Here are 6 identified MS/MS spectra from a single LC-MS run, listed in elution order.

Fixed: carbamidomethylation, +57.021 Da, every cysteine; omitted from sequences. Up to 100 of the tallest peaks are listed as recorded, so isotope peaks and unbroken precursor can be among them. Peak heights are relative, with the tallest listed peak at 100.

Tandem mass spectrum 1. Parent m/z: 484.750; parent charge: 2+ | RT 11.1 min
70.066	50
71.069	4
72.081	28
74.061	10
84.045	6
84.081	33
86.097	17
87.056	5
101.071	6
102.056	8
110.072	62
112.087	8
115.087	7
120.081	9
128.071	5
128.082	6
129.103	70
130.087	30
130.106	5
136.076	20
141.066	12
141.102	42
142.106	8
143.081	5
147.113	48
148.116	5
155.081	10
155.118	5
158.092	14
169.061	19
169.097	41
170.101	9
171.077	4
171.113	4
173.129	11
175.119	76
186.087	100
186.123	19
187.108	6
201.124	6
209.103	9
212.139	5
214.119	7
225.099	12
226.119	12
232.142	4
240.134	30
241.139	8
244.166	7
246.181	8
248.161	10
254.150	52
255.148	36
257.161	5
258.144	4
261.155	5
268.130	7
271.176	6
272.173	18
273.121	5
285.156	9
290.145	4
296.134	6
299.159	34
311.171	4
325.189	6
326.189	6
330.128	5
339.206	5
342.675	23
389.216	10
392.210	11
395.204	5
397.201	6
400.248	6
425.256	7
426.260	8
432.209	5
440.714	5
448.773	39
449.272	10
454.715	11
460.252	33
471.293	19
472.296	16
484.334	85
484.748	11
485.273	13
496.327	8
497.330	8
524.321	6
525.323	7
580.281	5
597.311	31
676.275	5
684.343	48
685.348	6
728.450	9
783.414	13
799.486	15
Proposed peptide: ANVSHAVDR
Confidence: 99%
Peak annotations:
  175.119 y1
  290.145 y2
  389.216 y3
  460.252 y4
  597.311 y5
  299.159 y5^2
  684.343 y6
  342.675 y6^2
  783.414 y7
  392.210 y7^2
  186.087 b2
  285.156 b3
  580.281 b6
  273.121 y2-17
  440.714 y8-17^2
  169.061 b2-17
  268.130 b3-17
  158.092 a2
  257.161 a3
  484.748 precursor^2
  296.134 internal SHA
  395.204 internal VSHA
  72.081 imm. V
  87.056 imm. N
  110.072 imm. H
  112.087 imm. R-17
  685.348 y6 isotope

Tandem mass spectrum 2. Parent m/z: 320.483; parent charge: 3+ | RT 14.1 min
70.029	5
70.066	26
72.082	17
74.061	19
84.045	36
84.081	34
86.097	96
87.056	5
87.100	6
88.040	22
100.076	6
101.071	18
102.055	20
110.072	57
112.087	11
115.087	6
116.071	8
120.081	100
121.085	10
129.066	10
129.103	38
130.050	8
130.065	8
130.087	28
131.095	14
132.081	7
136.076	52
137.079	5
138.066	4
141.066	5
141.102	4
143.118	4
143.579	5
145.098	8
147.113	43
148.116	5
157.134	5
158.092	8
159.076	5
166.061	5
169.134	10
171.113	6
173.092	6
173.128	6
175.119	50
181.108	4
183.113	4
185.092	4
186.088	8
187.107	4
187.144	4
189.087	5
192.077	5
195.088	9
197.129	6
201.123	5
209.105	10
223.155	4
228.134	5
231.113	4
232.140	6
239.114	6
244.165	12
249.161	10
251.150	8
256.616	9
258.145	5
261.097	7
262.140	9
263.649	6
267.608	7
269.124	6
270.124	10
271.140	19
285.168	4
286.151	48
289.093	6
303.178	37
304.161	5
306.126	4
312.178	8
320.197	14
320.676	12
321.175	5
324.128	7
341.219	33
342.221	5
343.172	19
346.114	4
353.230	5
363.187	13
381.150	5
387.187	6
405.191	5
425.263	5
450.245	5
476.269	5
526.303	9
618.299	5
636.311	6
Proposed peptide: DAHGEFQR
Confidence: 98%
Peak annotations:
  175.119 y1
  303.178 y2
  450.245 y3
  636.311 y5
  387.187 y6^2
  324.128 b3
  381.150 b4
  158.092 y1-17
  285.168 y2-18
  286.151 y2-17
  143.579 y2-17^2
  618.299 y5-18
  88.040 a1
  159.076 a2
  84.045 imm. E-18
  101.071 imm. Q
  102.055 imm. E
  110.072 imm. H
  112.087 imm. R-17
  120.081 imm. F
  121.085 imm. F isotope

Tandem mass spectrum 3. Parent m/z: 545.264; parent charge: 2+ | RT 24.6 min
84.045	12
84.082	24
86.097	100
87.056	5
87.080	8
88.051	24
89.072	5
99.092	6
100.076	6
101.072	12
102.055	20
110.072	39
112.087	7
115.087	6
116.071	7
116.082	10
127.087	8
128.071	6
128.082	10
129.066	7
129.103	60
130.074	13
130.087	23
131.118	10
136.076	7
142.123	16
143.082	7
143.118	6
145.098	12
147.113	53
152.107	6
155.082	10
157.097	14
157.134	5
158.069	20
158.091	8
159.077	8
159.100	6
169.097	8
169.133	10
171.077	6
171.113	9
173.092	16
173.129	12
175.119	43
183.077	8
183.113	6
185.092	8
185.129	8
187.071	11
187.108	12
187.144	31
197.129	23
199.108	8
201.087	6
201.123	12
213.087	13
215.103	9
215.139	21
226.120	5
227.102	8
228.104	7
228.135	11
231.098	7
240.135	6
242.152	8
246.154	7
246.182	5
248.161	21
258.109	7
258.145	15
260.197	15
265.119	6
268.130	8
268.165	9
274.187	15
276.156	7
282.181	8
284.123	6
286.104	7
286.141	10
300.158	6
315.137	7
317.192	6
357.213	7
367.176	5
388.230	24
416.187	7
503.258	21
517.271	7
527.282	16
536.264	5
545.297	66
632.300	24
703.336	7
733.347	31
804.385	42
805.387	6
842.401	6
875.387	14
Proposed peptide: LTGDADQDVR
Confidence: 99%
Peak annotations:
  175.119 y1
  274.187 y2
  517.271 y4
  632.300 y5
  703.336 y6
  875.387 y8
  215.139 b2
  158.091 y1-17
  197.129 b2-18
  187.144 a2
  84.045 imm. Q-17
  86.097 imm. L/I
  101.072 imm. Q
  112.087 imm. R-17

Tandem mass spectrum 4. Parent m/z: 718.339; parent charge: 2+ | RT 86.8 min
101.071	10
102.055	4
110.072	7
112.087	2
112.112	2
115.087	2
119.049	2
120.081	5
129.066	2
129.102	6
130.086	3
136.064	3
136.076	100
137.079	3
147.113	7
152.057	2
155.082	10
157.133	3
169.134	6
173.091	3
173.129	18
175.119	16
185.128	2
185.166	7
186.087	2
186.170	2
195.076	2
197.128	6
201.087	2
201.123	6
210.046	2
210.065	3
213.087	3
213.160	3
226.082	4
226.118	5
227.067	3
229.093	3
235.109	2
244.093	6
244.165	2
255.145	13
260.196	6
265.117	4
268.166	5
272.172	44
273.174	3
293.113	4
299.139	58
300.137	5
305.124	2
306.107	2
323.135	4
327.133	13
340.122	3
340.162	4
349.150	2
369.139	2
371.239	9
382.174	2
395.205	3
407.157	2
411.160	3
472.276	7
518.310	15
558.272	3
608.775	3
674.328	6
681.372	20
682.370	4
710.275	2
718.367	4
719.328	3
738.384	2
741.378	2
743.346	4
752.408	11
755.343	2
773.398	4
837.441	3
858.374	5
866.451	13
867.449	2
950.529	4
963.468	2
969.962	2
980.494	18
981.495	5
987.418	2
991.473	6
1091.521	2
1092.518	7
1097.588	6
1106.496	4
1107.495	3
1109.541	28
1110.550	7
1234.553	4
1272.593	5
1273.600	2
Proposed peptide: YYENNAYFVPR
Confidence: 99%
Peak annotations:
  175.119 y1
  272.172 y2
  371.239 y3
  518.310 y4
  681.372 y5
  752.408 y6
  866.451 y7
  980.494 y8
  1109.541 y9
  1272.593 y10
  327.133 b2
  255.145 y2-17
  963.468 y8-17
  1091.521 y9-18
  1092.518 y9-17
  299.139 a2
  169.134 internal VP-28
  186.087 internal NA
  197.128 internal VP
  226.082 internal EN-18
  229.093 internal NN
  235.109 internal AY
  244.093 internal EN
  265.117 internal YE-28
  293.113 internal YE
  349.150 internal NAY
  382.174 internal AYF
  407.157 internal YEN
  102.055 imm. E
  112.087 imm. R-17
  120.081 imm. F
  136.076 imm. Y
  137.079 imm. Y isotope
  273.174 y2 isotope
  682.370 y5 isotope
  867.449 y7 isotope
  981.495 y8 isotope
  1110.550 y9 isotope
  1273.600 y10 isotope
Probably co-isolated: NPQFLVEHPDLK (2+), giving y1 147.113, y2 260.196, b3 340.162, y4 472.276, y7 837.441, y8 950.529

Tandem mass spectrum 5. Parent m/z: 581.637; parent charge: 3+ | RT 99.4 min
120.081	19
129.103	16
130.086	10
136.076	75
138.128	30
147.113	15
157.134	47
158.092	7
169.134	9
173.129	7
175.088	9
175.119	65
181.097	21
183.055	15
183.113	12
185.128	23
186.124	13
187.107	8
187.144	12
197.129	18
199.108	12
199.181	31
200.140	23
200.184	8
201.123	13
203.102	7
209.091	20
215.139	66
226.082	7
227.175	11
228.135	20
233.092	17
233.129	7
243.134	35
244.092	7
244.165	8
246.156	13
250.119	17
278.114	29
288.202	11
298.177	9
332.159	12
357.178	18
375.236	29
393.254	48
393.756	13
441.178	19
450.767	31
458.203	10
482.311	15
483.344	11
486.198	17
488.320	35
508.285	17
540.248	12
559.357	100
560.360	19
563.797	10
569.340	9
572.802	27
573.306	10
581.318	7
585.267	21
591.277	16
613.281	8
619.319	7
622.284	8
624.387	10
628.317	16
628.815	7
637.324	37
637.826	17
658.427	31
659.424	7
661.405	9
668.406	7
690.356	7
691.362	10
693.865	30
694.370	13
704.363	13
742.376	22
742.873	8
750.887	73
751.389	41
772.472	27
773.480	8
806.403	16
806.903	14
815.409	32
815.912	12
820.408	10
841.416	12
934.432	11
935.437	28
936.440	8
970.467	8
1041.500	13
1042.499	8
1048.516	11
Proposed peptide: LENLEEDDLEVIRR
Confidence: 99%
Peak annotations:
  175.119 y1
  393.254 y6^2
  450.767 y7^2
  508.285 y8^2
  572.802 y9^2
  637.324 y10^2
  693.865 y11^2
  750.887 y12^2
  815.409 y13^2
  243.134 b2
  357.178 b3
  158.092 y1-17
  563.797 y9-18^2
  628.317 y10-18^2
  742.376 y12-17^2
  806.403 y13-18^2
  215.139 a2
  393.756 y6^2 isotope
  573.306 y9^2 isotope
  628.815 y10-18^2 isotope
  637.826 y10^2 isotope
  694.370 y11^2 isotope
  742.873 y12-17^2 isotope
  751.389 y12^2 isotope
  806.903 y13-18^2 isotope
  815.912 y13^2 isotope

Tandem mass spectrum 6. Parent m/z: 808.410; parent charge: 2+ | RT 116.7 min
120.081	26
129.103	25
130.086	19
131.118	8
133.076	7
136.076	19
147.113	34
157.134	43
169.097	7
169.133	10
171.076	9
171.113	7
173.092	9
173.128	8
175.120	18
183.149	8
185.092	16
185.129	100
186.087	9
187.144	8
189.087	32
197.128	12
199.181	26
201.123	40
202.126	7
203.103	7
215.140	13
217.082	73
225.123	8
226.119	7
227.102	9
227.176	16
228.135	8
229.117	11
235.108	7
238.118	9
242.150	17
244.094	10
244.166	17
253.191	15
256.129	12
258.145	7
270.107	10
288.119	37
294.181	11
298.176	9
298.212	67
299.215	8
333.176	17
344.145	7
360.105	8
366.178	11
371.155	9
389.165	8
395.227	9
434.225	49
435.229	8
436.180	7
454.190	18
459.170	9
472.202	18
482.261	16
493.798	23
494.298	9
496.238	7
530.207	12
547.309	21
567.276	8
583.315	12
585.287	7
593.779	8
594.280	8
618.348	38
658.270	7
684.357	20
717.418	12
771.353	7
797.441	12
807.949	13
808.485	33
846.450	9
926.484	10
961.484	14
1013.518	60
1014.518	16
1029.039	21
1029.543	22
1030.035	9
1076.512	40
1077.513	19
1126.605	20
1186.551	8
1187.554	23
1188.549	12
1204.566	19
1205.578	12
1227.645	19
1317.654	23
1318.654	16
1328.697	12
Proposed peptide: SEATTISELTTSTFK
Confidence: 99%
Peak annotations:
  147.113 y1
  294.181 y2
  395.227 y3
  482.261 y4
  583.315 y5
  684.357 y6
  797.441 y7
  926.484 y8
  1013.518 y9
  1126.605 y10
  1227.645 y11
  1328.697 y12
  217.082 b2
  288.119 b3
  389.165 b4
  129.103 y1-18
  130.086 y1-17
  270.107 b3-18
  371.155 b4-18
  472.202 b5-18
  585.287 b6-18
  189.087 a2
  120.081 imm. F
  1014.518 y9 isotope

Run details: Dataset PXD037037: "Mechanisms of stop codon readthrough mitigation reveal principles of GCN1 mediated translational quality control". The study covers Caenorhabditis elegans and Homo sapiens. Cleaved with trypsin. MS2 spectra: HCD, acquired on Q Exactive HF.